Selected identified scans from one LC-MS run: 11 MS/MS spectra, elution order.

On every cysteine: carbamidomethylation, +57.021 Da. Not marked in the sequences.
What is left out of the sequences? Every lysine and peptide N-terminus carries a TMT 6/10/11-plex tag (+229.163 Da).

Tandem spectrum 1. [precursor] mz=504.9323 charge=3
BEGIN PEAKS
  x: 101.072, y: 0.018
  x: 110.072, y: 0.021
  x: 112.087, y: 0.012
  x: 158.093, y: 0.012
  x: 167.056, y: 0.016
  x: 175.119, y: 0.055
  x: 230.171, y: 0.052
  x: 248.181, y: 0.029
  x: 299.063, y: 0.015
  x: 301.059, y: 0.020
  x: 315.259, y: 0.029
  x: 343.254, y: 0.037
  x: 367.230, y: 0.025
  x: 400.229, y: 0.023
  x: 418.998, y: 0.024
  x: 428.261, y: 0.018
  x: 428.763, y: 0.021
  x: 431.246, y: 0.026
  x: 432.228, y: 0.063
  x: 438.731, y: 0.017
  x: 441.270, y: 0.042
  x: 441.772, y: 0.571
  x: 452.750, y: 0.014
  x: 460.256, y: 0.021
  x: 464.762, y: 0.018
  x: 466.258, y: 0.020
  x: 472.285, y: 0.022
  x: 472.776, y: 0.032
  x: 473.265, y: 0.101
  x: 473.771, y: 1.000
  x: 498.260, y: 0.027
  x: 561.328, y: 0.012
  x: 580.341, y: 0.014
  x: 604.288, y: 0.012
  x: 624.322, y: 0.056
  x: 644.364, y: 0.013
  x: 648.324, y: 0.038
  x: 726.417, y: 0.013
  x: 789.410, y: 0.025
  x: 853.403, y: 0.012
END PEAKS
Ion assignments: 101.072 imm. Q; 110.072 imm. H; 112.087 imm. R-NH3; 158.093 y1-NH3; 175.119 y1; 230.171 whole tag; 624.322 y5; 648.324 b4
Match: AAM(ox)ELQPSQHR
Assignment confidence: 0.90
Precursor mass error: +2.2 ppm
Matched intensity: 10%
Residues whose order the peaks leave open: A1-E4, L5-Q6, P7-H10

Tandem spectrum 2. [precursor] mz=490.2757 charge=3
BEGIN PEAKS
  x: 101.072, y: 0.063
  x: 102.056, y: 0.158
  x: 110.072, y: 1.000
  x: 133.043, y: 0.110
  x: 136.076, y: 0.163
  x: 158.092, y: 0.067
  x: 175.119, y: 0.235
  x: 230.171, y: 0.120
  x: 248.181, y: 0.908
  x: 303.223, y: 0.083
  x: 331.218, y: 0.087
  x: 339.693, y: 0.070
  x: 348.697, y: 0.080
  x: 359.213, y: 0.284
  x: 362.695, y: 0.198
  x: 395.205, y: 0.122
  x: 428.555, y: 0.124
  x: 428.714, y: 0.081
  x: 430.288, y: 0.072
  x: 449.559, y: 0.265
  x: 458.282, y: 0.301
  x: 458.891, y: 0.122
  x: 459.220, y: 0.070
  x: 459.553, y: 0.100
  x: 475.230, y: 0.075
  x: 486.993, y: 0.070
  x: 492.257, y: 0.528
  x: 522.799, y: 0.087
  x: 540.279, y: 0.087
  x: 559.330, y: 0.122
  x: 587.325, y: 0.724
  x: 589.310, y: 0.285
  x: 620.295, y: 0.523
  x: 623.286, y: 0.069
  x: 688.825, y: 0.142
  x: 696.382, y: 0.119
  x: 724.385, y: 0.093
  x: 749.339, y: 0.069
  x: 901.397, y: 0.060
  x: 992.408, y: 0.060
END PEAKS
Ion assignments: 101.072 imm. Q; 110.072 imm. H; 158.092 y1-NH3; 175.119 y1; 230.171 whole tag; 303.223 a1; 331.218 b1; 339.693 y6-H2O 2+; 348.697 y6 2+; 696.382 y6
Match: TLQNSPSLHSR
Assignment confidence: 0.90
Precursor mass error: +3.8 ppm
Matched intensity: 24%
Taxon: Rattus norvegicus
Residues whose order the peaks leave open: L2-S5, P6-S10

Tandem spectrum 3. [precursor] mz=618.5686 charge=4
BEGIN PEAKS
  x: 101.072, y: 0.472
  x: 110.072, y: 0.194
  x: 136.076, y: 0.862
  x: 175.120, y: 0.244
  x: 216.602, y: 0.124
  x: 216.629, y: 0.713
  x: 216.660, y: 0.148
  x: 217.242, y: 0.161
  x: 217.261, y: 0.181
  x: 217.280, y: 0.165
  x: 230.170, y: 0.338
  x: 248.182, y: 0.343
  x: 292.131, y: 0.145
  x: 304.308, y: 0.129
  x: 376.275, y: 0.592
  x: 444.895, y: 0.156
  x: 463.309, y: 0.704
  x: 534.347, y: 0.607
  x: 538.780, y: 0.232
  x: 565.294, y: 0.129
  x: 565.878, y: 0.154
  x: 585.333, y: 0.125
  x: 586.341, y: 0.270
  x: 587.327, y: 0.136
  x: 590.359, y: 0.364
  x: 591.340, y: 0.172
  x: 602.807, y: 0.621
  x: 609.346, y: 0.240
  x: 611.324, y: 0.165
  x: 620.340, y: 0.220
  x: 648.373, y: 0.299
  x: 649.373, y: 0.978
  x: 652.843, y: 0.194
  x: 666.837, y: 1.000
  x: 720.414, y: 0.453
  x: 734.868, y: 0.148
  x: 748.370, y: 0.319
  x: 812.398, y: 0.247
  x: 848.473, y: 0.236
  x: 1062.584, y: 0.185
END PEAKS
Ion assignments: 101.072 imm. Q; 110.072 imm. H; 136.076 imm. Y; 230.170 whole tag; 292.131 int QY; 376.275 y1; 444.895 b10 3+; 463.309 y2; 534.347 y3; 538.780 b8 2+; 602.807 b9 2+; 648.373 b4; 649.373 y4; 666.837 b10 2+; 720.414 y5; 748.370 b11 2+; 812.398 b12 2+; 848.473 y6
Match: SPPHHSGFQQYQQADASK
Assignment confidence: 0.99
Precursor mass error: +2.3 ppm
Matched intensity: 64%
Residues whose order the peaks leave open: S1-H4, H5-F8

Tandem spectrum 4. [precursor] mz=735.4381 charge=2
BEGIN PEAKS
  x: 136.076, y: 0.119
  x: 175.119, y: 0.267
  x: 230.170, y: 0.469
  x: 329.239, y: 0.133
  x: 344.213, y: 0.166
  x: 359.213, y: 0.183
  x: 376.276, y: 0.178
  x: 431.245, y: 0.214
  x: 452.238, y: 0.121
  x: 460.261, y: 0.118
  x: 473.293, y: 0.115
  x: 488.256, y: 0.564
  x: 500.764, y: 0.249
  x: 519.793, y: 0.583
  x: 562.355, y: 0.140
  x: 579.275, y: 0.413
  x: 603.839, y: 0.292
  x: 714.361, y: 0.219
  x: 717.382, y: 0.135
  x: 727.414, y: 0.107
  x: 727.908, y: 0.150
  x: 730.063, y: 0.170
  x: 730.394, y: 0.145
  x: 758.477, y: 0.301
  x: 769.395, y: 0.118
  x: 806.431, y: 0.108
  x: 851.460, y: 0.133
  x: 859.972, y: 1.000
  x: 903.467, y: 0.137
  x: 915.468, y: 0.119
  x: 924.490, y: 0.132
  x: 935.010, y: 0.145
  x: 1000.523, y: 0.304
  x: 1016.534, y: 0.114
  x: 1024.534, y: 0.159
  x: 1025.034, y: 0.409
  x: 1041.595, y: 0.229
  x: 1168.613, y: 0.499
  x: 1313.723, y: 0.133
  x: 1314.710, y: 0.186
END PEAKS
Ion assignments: 175.119 y1; 230.170 whole tag; 329.239 b1; 769.395 y7-H2O; 915.468 y9
Match: VLLAGAPQTSQR
Assignment confidence: 0.90
Precursor mass error: +3.5 ppm
Matched intensity: 12%
Taxon: Rattus norvegicus
Residues whose order the peaks leave open: A4-Q11

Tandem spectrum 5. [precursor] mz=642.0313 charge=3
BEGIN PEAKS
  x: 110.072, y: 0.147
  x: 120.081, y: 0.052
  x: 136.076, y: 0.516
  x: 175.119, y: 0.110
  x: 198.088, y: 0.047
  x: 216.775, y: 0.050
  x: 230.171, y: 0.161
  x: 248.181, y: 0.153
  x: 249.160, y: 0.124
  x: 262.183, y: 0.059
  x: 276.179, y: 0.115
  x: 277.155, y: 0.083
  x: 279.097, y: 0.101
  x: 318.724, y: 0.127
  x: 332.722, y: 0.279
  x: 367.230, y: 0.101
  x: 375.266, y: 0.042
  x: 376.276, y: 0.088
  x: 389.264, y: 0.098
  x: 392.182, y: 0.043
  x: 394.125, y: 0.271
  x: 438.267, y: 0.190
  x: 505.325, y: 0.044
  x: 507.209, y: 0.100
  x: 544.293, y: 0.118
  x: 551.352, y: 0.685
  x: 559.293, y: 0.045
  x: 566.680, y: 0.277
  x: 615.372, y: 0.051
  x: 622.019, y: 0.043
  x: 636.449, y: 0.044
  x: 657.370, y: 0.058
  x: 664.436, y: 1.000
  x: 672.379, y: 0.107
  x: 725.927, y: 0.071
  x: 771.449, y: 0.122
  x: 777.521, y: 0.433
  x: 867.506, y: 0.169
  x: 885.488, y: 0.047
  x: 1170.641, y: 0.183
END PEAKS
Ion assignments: 175.119 y1; 230.171 whole tag; 559.293 b3; 657.370 y6; 672.379 b4; 771.449 b5; 867.506 y8; 885.488 b6
Match: AEELVNTAPLTGVPQR
Assignment confidence: 0.90
Precursor mass error: +4.8 ppm
Matched intensity: 13%
Residues whose order the peaks leave open: A1-E3, T7-A8, P9-L10, T11-Q15

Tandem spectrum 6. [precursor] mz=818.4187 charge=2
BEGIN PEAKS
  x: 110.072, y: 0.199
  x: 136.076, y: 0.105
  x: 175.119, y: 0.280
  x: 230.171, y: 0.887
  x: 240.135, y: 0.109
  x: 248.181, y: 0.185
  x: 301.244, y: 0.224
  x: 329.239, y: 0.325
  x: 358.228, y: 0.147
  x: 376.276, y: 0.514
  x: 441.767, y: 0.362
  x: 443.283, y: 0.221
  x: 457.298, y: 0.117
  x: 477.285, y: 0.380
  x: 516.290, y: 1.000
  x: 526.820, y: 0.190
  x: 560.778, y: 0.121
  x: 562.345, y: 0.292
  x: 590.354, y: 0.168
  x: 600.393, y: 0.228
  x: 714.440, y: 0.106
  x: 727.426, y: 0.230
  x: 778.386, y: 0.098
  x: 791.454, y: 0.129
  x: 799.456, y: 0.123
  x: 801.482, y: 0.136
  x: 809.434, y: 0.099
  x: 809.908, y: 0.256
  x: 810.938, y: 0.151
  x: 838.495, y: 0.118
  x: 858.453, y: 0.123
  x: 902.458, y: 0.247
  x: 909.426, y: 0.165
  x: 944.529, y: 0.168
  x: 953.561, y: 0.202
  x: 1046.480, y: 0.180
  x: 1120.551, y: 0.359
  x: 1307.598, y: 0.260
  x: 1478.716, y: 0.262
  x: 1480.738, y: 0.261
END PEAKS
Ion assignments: 110.072 imm. H; 175.119 y1; 230.171 whole tag; 301.244 a1; 329.239 b1; 443.283 b2; 516.290 y5; 560.778 b7 2+; 590.354 b3; 778.386 y7; 809.908 prec-NH3 2+; 858.453 b5; 909.426 y8; 1046.480 y9; 1120.551 b7; 1307.598 y11
Match: VNFHMFDVGGQR
Assignment confidence: 0.99
Precursor mass error: +2.3 ppm
Matched intensity: 50%
Residues whose order the peaks leave open: F6-D7, V8-Q11

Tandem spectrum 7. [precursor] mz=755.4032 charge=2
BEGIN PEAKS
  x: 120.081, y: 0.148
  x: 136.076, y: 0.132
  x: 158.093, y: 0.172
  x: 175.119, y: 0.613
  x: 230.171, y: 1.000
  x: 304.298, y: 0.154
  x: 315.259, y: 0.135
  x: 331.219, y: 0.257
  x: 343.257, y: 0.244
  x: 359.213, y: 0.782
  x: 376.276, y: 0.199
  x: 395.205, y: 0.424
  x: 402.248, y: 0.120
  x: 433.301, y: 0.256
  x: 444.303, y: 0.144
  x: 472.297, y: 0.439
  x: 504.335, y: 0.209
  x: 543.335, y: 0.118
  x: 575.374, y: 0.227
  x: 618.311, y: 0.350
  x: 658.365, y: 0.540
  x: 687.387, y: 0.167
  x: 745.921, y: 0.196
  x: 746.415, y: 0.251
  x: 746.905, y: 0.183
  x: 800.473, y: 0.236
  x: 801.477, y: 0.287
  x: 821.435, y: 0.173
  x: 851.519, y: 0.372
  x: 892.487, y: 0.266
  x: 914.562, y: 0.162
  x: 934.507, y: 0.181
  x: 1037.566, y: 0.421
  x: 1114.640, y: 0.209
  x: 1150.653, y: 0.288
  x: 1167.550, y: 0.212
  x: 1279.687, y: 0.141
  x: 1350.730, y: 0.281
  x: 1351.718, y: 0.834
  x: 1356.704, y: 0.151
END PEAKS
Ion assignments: 120.081 imm. F; 158.093 y1-NH3; 175.119 y1; 230.171 whole tag; 315.259 a1; 343.257 b1; 402.248 y3; 618.311 b3; 892.487 y7; 1167.550 y9
Match: LCDLTFEQVR
Assignment confidence: 0.90
Precursor mass error: +3.9 ppm
Matched intensity: 28%
Residues whose order the peaks leave open: C2-D3, L4-E7, Q8-V9

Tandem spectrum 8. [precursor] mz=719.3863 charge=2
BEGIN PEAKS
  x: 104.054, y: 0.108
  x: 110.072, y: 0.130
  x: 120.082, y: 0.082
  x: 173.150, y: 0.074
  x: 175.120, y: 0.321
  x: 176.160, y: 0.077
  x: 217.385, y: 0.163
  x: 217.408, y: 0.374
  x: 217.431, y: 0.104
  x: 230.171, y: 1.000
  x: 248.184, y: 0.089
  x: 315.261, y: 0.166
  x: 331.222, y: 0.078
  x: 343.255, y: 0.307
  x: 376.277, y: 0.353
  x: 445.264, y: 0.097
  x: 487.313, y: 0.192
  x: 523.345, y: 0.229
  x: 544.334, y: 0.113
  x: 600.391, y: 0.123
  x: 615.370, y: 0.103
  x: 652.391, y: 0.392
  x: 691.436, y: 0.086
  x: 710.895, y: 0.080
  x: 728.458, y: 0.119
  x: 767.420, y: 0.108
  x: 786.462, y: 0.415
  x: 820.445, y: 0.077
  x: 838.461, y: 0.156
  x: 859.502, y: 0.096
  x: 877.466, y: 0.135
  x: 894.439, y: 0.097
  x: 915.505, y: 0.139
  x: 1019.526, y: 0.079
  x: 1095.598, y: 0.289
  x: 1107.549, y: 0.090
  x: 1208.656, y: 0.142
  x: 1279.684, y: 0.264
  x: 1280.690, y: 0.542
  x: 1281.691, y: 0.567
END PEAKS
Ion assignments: 104.054 imm. M; 175.120 y1; 230.171 whole tag; 331.222 b1; 445.264 b2; 544.334 b3; 615.370 b4; 728.458 b5; 859.502 b6; 894.439 y7; 1019.526 b7; 1107.549 y9
Match: TNVALMCMLR
Assignment confidence: 0.99
Precursor mass error: +5.3 ppm
Matched intensity: 28%
Residues whose order the peaks leave open: M8-L9
Looks chimeric with: LGSLADEFK/2 at m/z 719.42, with 376.277 y1; 487.313 b3; 523.345 y2; 652.391 y3; 767.420 y4; 786.462 b6; 838.461 y5; 915.505 b7; 1095.598 y8

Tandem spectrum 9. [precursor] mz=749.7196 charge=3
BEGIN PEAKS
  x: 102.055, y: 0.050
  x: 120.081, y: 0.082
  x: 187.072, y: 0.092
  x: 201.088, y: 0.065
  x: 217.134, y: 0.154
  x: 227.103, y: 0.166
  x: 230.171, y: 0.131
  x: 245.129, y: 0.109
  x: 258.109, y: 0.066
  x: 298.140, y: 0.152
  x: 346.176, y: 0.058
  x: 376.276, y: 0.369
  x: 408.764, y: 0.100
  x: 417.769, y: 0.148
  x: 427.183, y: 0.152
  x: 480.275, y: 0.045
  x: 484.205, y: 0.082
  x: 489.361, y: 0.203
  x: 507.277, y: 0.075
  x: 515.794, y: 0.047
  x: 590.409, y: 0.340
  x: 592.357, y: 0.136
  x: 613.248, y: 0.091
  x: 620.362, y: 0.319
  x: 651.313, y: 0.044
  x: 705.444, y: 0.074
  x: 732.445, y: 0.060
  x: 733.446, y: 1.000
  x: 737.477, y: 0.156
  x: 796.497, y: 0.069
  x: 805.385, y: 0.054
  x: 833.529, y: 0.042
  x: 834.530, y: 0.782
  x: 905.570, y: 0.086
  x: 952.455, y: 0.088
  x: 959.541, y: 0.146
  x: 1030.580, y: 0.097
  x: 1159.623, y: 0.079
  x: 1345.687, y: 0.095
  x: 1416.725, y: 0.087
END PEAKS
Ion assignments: 120.081 imm. F; 230.171 whole tag; 376.276 y1; 592.357 y3; 651.313 b3; 705.444 y4; 805.385 b5; 952.455 b6
Match: FCNPGFPIGCYITDK
Assignment confidence: 0.90
Precursor mass error: +4.4 ppm
Matched intensity: 16%
Taxon: Rattus norvegicus
Residues whose order the peaks leave open: F1-N3, P4-G5, P7-Y11, T13-D14

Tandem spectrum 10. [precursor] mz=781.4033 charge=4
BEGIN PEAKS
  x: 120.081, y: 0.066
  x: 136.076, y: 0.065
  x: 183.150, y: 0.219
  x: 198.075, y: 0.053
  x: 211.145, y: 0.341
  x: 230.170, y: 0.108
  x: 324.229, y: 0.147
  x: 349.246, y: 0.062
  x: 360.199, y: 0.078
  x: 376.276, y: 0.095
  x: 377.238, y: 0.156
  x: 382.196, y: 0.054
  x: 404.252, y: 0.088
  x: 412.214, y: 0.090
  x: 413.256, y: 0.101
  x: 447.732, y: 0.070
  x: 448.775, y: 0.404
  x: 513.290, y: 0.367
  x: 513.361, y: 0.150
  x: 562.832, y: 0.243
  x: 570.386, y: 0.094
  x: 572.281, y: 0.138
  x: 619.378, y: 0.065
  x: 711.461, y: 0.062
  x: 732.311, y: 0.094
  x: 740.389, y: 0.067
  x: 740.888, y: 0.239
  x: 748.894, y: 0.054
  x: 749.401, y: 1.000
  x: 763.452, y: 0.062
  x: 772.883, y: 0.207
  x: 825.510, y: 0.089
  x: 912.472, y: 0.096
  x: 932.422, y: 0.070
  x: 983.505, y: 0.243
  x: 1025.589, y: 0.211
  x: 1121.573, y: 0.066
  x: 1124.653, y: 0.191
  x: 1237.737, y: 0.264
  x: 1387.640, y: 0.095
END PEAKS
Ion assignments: 120.081 imm. F; 136.076 imm. Y; 230.170 whole tag; 360.199 y3; 572.281 y5; 732.311 y6; 740.389 b4; 912.472 b6; 932.422 y8; 983.505 b7; 1387.640 y12
Match: EAFYTAAPLTSAGILPVMQSLCPDGQR
Assignment confidence: 0.90
Precursor mass error: +2.0 ppm
Matched intensity: 18%
Taxon: Rattus norvegicus
Residues whose order the peaks leave open: E1-Y4, T5-A6, P8-L15, P16-Q19, S20-L21, P23-D24, G25-R27

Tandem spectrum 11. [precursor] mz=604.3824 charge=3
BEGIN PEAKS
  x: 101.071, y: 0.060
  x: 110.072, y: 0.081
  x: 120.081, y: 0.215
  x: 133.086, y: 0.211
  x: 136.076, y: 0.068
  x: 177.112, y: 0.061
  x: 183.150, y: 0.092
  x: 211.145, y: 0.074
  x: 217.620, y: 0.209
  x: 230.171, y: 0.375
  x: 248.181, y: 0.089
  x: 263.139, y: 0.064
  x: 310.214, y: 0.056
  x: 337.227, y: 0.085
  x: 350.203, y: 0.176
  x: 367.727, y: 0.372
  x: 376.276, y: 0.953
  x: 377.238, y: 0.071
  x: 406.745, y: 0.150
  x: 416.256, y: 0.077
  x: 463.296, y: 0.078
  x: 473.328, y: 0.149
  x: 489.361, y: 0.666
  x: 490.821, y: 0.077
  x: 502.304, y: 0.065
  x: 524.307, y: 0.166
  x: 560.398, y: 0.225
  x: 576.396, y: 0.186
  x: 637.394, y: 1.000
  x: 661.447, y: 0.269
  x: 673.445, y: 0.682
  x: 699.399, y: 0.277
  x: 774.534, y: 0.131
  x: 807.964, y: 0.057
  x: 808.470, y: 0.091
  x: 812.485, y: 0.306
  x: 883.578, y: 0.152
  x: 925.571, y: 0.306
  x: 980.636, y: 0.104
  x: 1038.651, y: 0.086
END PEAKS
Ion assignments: 120.081 imm. F; 183.150 int LP-CO; 211.145 int LP; 230.171 whole tag; 337.227 y4 2+; 376.276 y1; 377.238 b1; 489.361 y2; 490.821 y7 2+; 502.304 int PPPPL; 524.307 b2; 576.396 y3; 637.394 b3; 673.445 y4; 883.578 y6; 980.636 y7
Match: FFLPPPPLPSLK
Assignment confidence: 0.99
Precursor mass error: +5.0 ppm
Matched intensity: 58%
Taxon: Rattus norvegicus
Residues whose order the peaks leave open: P7-L8
Looks chimeric with: NLQNLLILTAIK/3 at m/z 604.73, with 560.398 y3; 661.447 y4; 699.399 b4; 774.534 y5; 812.485 b5; 925.571 b6; 1038.651 b7

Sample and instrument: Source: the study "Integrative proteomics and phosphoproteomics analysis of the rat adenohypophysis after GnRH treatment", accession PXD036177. The sample is from Rattus norvegicus. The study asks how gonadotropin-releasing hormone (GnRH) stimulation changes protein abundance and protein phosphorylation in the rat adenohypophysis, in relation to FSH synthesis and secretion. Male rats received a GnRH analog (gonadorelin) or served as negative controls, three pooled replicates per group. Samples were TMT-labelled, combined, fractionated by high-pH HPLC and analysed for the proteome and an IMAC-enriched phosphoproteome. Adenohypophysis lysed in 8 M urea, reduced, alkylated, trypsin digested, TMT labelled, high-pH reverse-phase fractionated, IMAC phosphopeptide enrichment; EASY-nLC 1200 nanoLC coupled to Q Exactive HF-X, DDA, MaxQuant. Sample conditions: material: adenohypophysis; multiplexed conditions: negative control and GnRH (gonadorelin) treated. Peptides were produced with trypsin as the protease. These are HCD spectra.